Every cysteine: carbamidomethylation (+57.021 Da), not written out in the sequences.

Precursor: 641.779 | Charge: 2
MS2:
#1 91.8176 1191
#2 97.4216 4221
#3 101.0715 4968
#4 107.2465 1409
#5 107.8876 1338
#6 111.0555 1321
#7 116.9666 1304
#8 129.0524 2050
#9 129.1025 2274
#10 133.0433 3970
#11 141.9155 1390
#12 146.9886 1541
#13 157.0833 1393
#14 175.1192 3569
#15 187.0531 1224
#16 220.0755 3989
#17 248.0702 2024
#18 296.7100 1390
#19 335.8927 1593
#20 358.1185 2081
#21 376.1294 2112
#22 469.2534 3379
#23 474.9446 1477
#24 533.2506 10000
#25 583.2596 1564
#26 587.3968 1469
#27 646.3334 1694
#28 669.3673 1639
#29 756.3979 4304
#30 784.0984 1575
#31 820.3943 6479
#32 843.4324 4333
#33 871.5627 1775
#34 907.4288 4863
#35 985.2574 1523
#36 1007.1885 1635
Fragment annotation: y1 +R 175.1192; y4 +PM(ox)N 533.2506; y5 +L 646.3334; y7 +SS 820.3943; y8 +S 907.4288; b2 +CS 248.0702; b3 +Q 376.1294; y4-CH4SO 469.2534; y6-CH4SO 669.3673; y7-CH4SO 756.3979; y8-CH4SO 843.4324; b3-H2O 358.1185; a1 133.0433; a2 220.0755; immonium Q 101.0715
Potential peptides:
* CSQSSSLPM(ox)NR (0.99)
Modifications: oxidation on M9 | Chemical formula: C48H83N17O20S2 | Explained intensity: 63% | Bonds covered: 6 of 10 | Protein: Filamin A-interacting protein 1-like (Filip1l, Q6P6L0) | Taxon: Mus musculus | Residues whose order the peaks leave open: C1-S2, P8-N10

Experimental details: The study covers Homo sapiens and Mus musculus. Conditions of this sample: strain: C2 myotubes; material: myotube lysate pull-down eluate (gel band). Enzyme used for proteolysis: trypsin. For these measurements the instrument was Q Exactive. Peaks come from MaxQuant's processed lists, in which most multiply charged fragments are given as 1+.